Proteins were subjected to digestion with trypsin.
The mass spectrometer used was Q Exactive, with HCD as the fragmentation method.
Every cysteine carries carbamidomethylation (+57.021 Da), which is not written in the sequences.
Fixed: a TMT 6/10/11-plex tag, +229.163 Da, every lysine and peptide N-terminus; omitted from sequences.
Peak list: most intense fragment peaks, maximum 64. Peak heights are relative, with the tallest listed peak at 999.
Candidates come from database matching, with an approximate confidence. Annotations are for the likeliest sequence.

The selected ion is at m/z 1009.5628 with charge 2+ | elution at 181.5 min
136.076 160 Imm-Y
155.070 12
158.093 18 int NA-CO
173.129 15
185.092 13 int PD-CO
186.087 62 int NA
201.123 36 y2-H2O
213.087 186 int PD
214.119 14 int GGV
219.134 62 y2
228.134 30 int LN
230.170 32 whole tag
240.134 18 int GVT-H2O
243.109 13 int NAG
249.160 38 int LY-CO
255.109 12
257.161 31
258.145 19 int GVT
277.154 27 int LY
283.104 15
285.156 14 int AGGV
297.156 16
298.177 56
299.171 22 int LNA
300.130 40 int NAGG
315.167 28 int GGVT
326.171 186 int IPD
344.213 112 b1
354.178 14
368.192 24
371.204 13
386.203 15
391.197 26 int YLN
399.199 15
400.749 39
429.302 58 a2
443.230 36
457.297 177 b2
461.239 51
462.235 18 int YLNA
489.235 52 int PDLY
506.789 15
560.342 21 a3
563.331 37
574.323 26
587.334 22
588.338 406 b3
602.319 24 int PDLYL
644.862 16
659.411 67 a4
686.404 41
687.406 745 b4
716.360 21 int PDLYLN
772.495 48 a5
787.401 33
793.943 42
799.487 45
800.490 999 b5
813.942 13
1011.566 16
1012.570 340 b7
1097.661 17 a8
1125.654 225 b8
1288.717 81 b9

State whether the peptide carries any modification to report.
None to report.

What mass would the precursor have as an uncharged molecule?
Neutral mass = 2 × (m/z − 1.00728) = 2017.111 Da.

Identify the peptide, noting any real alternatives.
NIMVIPDLYLNAGGVTV
Posterior probability: 99%
Next best: none close

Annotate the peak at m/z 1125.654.
m/z 1125.654 is labelled b8, which refers to the first 8 residues (NIMVIPDL), charge 1+.

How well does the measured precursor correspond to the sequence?
Taking 1009.5633 as the calculated m/z, the error equals -0.5 ppm.

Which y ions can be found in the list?
y2.